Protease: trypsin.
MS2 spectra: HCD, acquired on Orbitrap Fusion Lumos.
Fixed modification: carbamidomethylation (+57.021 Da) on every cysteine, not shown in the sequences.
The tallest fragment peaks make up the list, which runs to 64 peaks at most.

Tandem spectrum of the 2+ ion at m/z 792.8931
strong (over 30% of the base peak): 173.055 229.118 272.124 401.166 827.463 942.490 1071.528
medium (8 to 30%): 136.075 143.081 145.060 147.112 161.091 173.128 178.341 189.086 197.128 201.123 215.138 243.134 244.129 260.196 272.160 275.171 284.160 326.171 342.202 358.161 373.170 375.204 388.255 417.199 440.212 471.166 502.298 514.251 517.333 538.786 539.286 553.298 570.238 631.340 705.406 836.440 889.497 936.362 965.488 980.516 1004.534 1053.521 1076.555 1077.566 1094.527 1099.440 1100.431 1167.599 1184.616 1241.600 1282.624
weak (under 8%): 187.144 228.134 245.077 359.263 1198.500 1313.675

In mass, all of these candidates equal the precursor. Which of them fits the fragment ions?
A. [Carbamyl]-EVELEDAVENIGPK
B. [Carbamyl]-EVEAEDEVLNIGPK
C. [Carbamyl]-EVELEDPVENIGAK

Selected: C, [Carbamyl]-EVELEDPVENIGAK.

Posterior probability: 0.90
Peak annotations: 145.060 = a1; 147.112 = y1; 173.055 = b1; 197.128 = internal PV; 201.123 = y2-17; 215.138 = internal EL-28; 228.134 = internal NI; 229.118 = internal VE; 243.134 = internal EL; 244.129 = a2; 245.077 = internal ED; 272.124 = b2; 275.171 = y3; 326.171 = internal PVE; 342.202 = internal VEL; 358.161 = internal LED; 373.170 = a3; 388.255 = y4; 401.166 = b3; 440.212 = internal PVEN; 502.298 = y5; 514.251 = b4; 553.298 = internal PVENI; 631.340 = y6; 827.463 = y8; 942.490 = y9; 1053.521 = y10-18; 1071.528 = y10; 1167.599 = y11-17; 1184.616 = y11